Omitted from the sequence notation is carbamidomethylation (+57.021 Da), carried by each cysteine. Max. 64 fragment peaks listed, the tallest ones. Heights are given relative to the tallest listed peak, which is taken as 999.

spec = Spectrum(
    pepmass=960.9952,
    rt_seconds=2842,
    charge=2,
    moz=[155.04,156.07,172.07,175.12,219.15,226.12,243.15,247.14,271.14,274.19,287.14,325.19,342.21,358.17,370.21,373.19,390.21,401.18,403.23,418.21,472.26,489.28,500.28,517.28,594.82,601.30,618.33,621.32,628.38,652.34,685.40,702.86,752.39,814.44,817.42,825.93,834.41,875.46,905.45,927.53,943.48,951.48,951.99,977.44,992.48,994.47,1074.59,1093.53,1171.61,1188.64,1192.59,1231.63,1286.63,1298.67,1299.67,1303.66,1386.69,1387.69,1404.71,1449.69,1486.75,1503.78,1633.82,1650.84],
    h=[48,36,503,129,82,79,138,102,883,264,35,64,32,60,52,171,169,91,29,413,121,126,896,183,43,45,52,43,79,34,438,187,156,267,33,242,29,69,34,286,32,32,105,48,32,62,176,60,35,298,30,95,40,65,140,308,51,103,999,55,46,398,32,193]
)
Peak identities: y1 +R (175.12), y2 +V (274.19), y3 +E (403.23), y4 +P (500.28), y5 +K (628.38), y6 +G (685.40), y7 +E (814.44), y8 +L (927.53), y9 +F (1074.59), y10 +N (1188.64), y10 2+ (594.82), y11 +D (1303.66), y11 2+ (652.34), y12 +T (1404.71), y12 2+ (702.86), y13 +V (1503.78), y13 2+ (752.39), y14 +F (1650.84), y14 2+ (825.93), y15 2+ +V (875.46), b2 +GN (172.07), b3 +V (271.14), b4 +F (418.21), b5 +V (517.28), b6 +T (618.33), b9 +DNF (994.47), y10-NH3 (1171.61), y11-NH3 (1286.63), y12-H2O (1386.69), y12-NH3 (1387.69), y13-NH3 (1486.75), y14-NH3 (1633.82), y14-NH3 2+ (817.42), b2-NH3 (155.04), b4-NH3 (401.18), b6-NH3 (601.30), b9-NH3 (977.44), a3 (243.15), a4 (390.21), a5 (489.28), precursor-H2O 2+ (951.99), int VF-CO (219.15), int VF (247.14)
Peptide call: GNVFVTDNFLEGKPEVR (very strong)
Share of listed intensity explained: 87%; Bonds covered: 15 of 16; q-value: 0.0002; Species: Psylliodes chrysocephalus; Precursor neutral mass: 1919.976 Da
Likely co-fragmented peptide: ATNALGEAVTSAVCNVQSK, charge 2, m/z 960.48; its peaks: b3 (287.14), b4 (358.17), y7 (834.41), y8 (905.45), y9 (992.48), y10 (1093.53), y14 (1449.69)

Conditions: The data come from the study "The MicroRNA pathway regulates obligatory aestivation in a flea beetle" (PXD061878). Biological source: Psylliodes chrysocephalus. Experimental condition: material: whole body, adult females (pool of 4). enzyme=trypsin. Spectra were acquired by HCD fragmentation; the instrument was Q Exactive.